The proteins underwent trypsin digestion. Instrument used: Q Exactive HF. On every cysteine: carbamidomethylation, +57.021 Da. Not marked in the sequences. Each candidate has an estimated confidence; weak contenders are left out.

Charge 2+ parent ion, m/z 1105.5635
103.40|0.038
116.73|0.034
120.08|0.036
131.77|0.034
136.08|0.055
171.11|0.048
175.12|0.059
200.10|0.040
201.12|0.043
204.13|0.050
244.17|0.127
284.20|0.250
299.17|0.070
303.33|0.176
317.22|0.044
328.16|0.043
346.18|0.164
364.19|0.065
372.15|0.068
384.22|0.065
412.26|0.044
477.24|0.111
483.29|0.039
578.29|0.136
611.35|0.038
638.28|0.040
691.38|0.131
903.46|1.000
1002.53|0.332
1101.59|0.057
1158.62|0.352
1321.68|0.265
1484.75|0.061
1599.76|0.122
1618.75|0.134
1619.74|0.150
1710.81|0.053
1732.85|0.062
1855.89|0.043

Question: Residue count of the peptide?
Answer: It contains 21 residues.

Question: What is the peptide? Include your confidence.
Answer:
1) VALAGAQDYYGVVPDLTCLGK, 0.99

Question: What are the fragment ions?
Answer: y8 903.46; y11 1158.62; y9 1002.53; y12 1321.68; b3 284.20; y5 578.29; y6 691.38; y14 1599.76; y4 477.24; internal GAQD 372.15; y13 1484.75; y10 1101.59; imm(Y) 136.08; y15-NH3 1710.81; y2 204.13; b2 171.11; b5 412.26; y3 317.22; y17 1855.89; internal AGAQ 328.16; internal AQ 200.10; b6 483.29; b7 611.35